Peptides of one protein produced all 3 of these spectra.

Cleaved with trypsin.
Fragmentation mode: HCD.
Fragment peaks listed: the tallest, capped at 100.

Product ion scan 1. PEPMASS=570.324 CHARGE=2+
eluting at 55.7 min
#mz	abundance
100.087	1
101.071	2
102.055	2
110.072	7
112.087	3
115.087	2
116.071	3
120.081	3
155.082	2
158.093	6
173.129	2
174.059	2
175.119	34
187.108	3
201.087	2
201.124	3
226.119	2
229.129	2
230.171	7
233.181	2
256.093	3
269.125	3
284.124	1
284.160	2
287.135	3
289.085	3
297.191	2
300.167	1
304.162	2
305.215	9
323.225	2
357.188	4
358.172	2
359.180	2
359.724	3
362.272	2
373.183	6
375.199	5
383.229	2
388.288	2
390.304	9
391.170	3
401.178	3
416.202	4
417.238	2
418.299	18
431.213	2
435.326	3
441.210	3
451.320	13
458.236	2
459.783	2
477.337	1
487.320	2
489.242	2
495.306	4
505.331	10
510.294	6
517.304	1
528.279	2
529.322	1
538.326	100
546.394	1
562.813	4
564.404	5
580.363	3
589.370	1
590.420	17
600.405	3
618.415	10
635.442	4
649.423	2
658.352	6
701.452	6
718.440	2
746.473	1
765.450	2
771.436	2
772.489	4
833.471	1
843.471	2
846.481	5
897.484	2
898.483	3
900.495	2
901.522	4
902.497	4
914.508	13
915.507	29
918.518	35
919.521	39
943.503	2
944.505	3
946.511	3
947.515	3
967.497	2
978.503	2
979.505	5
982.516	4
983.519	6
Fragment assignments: 102.06 (E immonium), 112.09 (R-NH3 immonium), 158.09 (y1-NH3), 175.12 (y1), 287.14 (y2-NH3), 304.16 (y2), 305.22 (cleaved tag), 357.19 (y3-H2O), 358.17 (y3-NH3), 375.20 (y3), 390.30 (a1), 418.30 (b1), 458.24 (y4-CH4SO), 477.34 (a2), 487.32 (b2-H2O), 505.33 (b2), 538.33 (precursor-CH4SO(2+)), 590.42 (a3), 600.41 (b3-H2O), 618.42 (b3), 658.35 (y6-CH4SO), 701.45 (b4-CH4SO), 765.45 (b4), 772.49 (b5-CH4SO), 947.52 (b6-H2O)
Best match: [TMTpro]-ISIM[Oxidation]AER
Conf.: secure
Alternatives: none in contention

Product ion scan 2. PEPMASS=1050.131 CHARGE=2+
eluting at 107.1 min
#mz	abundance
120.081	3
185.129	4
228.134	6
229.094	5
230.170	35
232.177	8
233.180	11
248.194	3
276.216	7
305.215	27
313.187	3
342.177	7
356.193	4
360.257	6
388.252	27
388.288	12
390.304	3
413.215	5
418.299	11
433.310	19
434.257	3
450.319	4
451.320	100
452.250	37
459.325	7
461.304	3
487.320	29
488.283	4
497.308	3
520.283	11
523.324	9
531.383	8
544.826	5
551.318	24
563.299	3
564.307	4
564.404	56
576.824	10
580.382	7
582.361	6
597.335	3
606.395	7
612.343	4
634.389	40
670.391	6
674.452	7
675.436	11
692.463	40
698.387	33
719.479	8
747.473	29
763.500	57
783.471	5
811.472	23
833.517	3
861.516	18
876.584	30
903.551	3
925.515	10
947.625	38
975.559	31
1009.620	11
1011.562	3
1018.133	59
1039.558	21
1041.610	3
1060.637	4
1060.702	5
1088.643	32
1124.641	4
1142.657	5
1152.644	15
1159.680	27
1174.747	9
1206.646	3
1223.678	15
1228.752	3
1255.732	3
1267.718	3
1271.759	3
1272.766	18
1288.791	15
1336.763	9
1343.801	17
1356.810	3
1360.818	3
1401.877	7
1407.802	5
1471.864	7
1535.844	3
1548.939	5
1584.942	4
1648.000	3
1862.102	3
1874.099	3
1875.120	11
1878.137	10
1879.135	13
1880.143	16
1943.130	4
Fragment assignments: 120.08 (F immonium), 185.13 (internal IA), 228.13 (internal IN), 229.09 (internal NN), 305.22 (cleaved tag), 313.19 (internal LAQ), 342.18 (internal INN), 413.22 (internal NNIA), 433.31 (y1-H2O), 451.32 (y1), 452.25 (b1), 487.32 (b2-CH4SO), 523.32 (a2), 551.32 (b2), 564.40 (y2), 634.39 (b3-CH4SO), 670.39 (a3), 674.45 (y3-H2O), 675.44 (y3-NH3), 692.46 (y3), 698.39 (b3), 747.47 (b4-CH4SO), 763.50 (y4), 783.47 (a4), 811.47 (b4), 861.52 (b5-CH4SO), 876.58 (y5), 925.52 (b5), 947.63 (y6), 975.56 (b6-CH4SO), 1011.56 (a6), 1018.13 (precursor-CH4SO(2+)), 1039.56 (b6), 1041.61 (precursor-NH3(2+)), 1060.70 (y7), 1088.64 (b7-CH4SO), 1124.64 (a7), 1152.64 (b7), 1159.68 (b8-CH4SO), 1174.75 (y8), 1206.65 (b8-NH3), 1223.68 (b8), 1271.76 (y9-NH3), 1272.77 (b9-CH4SO), 1288.79 (y9), 1336.76 (b9), 1343.80 (b10-CH4SO), 1401.88 (y10), 1407.80 (b10), 1471.86 (b11-CH4SO), 1548.94 (y11), 1584.94 (b12-CH4SO), 1648.00 (y12)
Best match: [TMTpro]-M[Oxidation]VFINNIALAQIK[TMTpro]
Conf.: secure
Alternatives: none in contention

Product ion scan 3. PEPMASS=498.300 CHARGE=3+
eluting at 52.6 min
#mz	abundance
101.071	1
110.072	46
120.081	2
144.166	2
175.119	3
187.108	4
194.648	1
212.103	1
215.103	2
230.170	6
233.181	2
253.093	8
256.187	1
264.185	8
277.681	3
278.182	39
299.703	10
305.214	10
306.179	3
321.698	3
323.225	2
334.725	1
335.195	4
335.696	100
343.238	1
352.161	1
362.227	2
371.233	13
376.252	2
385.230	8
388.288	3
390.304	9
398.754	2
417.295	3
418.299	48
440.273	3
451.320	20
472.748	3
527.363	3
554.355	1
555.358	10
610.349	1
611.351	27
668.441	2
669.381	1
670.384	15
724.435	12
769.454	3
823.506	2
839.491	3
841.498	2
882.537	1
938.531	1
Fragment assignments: 110.07 (H immonium), 187.11 (internal DV-CO), 215.10 (internal DV), 253.09 (internal HD), 278.18 (b2(2+)), 305.21 (cleaved tag), 306.18 (y2(2+)), 335.70 (b3(2+)), 352.16 (internal HDV), 385.23 (b4(2+)), 390.30 (a1), 418.30 (b1), 451.32 (y1), 527.36 (a2), 555.36 (b2), 611.35 (y2), 670.38 (b3), 724.44 (y3), 769.45 (b4), 823.51 (y4), 882.54 (b5), 938.53 (y5)
Best match: [TMTpro]-IHDVLC[Carbamidomethyl]K[TMTpro]
Conf.: secure
Alternatives: none in contention

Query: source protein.
Leucine-rich PPR motif-containing protein, mitochondrial (LRPPRC, P42704, Homo sapiens).

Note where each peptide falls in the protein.
IHDVLCK (858-864), MVFINNIALAQIK (1177-1189), ISIMAER (1237-1243).

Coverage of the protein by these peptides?
2% (27 of 1394 residues).